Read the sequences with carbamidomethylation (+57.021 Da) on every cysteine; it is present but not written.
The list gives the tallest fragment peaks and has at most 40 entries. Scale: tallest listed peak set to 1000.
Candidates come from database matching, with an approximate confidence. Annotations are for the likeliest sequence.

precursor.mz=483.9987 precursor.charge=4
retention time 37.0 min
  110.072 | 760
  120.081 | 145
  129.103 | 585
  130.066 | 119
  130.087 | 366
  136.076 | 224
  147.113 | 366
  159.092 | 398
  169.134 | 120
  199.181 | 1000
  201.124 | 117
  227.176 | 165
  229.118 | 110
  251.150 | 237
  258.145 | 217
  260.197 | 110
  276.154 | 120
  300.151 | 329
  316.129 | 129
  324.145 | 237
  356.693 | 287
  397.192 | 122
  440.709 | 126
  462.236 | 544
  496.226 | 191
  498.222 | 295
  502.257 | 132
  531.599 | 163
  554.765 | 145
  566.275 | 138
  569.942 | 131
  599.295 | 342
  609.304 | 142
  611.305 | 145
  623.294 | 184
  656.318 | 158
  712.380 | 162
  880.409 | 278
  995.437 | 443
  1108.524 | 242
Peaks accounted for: 147.113 = y1 +K; 276.154 = y2 +E; 462.236 = y3 +W; 599.295 = y4 +H; 300.151 = y4²⁺; 712.380 = y5 +I; 356.693 = y5²⁺; 502.257 = y12³⁺; 227.176 = b2 +LL; 611.305 = b11²⁺; 129.103 = y1-H2O; 130.087 = y1-NH3; 258.145 = y2-H2O; 199.181 = a2; 201.124 = int. LD-CO; 229.118 = int. LD; 251.150 = int. IH; 316.129 = int. WE; 324.145 = int. HW; 496.226 = int. DSHR; 566.275 = int. IHWE; 110.072 = immonium H; 159.092 = immonium W
Best match: LLDSHRPVGMDIHWEK (90%)
Modifications: none; Elemental formula: C86H133N25O24S; Theoretical neutral mass: 1931.9676 Da; Precursor error: -1.0 ppm; Bond coverage: 7 of 15; Taxon: Homo sapiens

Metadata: The sample comes from Homo sapiens. Fragmented by HCD.